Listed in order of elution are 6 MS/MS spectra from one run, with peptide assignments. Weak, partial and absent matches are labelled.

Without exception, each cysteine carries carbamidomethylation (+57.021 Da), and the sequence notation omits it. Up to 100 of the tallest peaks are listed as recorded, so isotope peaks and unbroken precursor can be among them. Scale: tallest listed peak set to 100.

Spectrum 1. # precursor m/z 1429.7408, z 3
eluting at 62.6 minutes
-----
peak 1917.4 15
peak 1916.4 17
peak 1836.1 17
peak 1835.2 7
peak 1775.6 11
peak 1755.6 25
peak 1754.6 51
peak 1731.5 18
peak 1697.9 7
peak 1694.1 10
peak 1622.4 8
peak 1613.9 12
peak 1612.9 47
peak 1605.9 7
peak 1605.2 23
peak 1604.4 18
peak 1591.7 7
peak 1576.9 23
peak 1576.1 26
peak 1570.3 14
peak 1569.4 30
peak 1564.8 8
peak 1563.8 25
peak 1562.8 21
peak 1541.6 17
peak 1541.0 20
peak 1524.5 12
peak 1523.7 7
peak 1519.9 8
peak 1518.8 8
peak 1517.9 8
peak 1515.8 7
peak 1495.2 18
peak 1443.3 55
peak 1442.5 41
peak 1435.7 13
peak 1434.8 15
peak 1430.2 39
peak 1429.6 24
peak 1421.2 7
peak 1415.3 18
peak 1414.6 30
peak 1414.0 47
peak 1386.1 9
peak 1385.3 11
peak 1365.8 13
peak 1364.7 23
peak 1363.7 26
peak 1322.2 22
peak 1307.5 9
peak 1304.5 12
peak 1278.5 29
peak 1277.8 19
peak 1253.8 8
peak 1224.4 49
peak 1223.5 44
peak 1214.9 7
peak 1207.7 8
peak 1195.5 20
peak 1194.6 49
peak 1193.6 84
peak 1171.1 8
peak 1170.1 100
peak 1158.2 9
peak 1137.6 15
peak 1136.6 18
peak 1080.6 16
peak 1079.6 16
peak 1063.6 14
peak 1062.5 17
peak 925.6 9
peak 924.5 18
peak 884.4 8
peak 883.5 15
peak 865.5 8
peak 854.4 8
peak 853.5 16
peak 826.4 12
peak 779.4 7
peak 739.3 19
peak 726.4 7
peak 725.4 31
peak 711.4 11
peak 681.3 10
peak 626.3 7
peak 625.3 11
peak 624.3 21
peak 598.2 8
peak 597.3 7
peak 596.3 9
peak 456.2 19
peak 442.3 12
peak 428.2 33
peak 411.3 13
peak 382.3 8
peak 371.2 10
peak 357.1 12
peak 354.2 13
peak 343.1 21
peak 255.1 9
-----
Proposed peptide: no reliable match

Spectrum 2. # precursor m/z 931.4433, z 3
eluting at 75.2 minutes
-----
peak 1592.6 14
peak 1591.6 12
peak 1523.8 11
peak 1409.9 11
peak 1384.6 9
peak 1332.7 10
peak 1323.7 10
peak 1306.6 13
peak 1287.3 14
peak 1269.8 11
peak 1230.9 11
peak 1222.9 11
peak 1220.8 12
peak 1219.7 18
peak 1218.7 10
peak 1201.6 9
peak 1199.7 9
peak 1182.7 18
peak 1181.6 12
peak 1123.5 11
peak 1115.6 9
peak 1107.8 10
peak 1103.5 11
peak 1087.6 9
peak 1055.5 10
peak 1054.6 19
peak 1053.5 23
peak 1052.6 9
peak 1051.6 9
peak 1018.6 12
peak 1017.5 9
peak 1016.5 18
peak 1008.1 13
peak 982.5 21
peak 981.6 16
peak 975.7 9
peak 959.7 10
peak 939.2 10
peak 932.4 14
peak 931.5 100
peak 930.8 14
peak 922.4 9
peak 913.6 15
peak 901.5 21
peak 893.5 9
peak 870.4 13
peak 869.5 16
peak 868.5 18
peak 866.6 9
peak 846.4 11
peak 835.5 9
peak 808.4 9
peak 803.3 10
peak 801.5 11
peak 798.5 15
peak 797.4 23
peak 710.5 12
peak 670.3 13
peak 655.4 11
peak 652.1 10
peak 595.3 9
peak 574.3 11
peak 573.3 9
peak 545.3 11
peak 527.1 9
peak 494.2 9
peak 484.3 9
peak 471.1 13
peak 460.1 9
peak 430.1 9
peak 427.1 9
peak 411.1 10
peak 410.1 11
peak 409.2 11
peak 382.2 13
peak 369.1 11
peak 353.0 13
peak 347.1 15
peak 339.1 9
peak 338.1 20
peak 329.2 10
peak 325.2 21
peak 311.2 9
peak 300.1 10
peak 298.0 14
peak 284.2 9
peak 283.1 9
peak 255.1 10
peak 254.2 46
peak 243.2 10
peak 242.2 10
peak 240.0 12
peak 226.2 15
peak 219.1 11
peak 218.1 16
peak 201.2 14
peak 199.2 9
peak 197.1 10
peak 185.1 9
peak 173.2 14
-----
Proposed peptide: no reliable match

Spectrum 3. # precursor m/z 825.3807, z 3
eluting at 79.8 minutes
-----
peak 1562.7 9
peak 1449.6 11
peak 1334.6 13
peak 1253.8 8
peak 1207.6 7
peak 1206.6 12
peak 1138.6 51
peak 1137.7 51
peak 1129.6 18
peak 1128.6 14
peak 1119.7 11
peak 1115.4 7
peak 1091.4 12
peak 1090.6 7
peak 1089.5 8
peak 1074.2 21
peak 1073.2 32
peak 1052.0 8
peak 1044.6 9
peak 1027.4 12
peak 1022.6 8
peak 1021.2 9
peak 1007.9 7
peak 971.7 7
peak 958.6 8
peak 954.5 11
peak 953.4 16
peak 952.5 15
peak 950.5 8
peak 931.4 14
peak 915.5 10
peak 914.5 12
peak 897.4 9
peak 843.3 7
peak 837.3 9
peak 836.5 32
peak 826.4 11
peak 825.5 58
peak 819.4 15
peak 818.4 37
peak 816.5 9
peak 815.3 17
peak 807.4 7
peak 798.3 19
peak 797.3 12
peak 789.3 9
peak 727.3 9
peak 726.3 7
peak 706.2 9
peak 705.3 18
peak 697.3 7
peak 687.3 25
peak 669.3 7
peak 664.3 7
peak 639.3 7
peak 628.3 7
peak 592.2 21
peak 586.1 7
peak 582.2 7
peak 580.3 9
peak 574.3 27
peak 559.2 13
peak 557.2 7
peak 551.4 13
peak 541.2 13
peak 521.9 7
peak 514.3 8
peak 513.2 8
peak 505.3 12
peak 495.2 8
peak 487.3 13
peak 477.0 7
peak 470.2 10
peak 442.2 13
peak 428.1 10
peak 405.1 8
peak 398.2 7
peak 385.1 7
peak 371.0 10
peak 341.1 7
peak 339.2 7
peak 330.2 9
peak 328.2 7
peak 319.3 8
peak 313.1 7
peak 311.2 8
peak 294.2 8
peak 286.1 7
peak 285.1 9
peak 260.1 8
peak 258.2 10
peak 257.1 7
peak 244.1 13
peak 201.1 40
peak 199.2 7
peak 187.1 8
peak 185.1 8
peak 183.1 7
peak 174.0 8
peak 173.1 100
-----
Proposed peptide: no confident match

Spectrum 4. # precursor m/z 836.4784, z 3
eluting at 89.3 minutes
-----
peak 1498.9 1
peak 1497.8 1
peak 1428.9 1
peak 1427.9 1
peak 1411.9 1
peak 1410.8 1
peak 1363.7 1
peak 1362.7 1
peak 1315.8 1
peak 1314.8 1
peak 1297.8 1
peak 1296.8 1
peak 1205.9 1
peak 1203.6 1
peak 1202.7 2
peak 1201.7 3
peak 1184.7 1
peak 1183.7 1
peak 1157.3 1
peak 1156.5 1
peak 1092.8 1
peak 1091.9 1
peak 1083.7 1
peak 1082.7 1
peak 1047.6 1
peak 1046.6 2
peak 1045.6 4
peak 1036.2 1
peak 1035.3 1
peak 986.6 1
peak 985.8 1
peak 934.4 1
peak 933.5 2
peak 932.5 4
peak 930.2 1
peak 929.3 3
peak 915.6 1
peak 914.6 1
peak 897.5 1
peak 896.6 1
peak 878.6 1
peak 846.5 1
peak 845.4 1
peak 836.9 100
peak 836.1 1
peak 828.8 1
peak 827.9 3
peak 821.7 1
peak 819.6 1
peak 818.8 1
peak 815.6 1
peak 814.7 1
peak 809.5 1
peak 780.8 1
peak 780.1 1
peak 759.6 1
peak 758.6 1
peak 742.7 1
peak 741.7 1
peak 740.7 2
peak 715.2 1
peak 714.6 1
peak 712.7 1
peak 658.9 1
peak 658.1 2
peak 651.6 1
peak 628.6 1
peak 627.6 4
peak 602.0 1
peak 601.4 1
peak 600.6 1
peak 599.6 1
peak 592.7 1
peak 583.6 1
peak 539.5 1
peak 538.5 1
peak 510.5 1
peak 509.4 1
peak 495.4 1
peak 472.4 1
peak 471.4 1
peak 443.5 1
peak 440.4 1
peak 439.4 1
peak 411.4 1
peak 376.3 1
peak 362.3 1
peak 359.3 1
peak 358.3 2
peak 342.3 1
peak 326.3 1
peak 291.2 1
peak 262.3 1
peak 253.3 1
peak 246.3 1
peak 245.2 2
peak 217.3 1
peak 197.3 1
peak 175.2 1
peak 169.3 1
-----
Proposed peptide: unknown

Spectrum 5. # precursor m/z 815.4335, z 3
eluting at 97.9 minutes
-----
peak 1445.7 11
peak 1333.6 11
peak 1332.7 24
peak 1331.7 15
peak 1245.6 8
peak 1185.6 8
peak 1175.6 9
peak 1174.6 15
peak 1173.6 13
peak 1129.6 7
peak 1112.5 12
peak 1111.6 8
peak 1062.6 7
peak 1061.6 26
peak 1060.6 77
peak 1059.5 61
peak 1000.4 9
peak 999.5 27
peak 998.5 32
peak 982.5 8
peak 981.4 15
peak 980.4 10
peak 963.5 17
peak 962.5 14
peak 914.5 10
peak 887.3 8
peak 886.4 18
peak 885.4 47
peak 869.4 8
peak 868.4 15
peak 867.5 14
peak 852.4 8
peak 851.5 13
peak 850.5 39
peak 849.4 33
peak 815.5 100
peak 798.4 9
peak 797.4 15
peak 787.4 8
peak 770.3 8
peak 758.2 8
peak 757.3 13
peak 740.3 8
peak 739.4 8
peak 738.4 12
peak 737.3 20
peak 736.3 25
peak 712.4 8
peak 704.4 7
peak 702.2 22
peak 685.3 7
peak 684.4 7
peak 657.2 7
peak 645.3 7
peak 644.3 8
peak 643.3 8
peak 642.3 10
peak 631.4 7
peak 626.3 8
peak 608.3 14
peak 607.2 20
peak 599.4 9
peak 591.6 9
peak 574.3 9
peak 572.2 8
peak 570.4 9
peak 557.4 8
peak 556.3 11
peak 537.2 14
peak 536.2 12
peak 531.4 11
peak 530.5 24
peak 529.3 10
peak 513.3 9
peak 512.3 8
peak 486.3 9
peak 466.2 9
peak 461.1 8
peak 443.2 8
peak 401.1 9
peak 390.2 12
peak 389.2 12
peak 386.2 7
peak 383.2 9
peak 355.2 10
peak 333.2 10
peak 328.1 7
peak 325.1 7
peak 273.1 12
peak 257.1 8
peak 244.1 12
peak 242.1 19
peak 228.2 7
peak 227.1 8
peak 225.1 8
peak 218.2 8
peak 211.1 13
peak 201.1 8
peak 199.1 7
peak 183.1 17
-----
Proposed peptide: not identified

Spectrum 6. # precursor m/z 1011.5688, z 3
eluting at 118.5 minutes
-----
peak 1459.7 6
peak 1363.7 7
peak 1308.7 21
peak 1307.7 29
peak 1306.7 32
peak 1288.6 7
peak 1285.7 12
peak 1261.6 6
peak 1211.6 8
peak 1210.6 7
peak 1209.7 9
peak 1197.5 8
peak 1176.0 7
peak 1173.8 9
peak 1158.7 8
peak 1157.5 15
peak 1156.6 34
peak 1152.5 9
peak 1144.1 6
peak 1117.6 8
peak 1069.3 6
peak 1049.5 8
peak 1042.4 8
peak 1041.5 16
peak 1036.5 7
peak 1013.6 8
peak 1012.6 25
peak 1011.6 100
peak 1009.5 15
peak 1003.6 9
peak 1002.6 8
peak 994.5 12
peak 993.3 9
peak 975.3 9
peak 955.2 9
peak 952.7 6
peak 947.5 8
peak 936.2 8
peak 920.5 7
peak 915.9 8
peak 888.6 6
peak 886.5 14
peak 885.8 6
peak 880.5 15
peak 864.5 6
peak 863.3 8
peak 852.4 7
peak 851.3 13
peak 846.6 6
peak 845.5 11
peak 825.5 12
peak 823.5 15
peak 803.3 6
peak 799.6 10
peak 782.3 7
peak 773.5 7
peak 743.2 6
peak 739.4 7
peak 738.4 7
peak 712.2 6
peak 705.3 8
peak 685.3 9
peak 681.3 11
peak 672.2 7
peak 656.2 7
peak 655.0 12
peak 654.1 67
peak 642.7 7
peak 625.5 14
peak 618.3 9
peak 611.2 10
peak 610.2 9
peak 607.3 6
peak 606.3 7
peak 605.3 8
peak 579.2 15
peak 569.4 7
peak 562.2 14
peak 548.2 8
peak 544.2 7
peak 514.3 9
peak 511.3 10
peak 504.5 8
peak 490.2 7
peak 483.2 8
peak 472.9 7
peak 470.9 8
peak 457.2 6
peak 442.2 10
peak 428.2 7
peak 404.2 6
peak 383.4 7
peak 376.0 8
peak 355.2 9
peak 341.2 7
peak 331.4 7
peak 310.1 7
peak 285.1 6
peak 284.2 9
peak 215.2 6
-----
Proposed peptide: unassigned

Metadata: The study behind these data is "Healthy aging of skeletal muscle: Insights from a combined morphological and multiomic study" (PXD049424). Sample: Homo sapiens. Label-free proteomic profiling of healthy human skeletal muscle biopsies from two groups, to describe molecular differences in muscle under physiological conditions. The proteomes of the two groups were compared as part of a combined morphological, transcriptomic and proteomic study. Recorded for this sample: material: skeletal muscle biopsy; clinical group: healthy (no neuromuscular disorder); extract: whole tissue protein lysate, tryptic digest. The proteins had been digested by trypsin. For these measurements the instrument was Orbitrap Fusion Lumos and fragmentation was done by HCD. The fragment scans are low resolution (about ±0.5 m/z).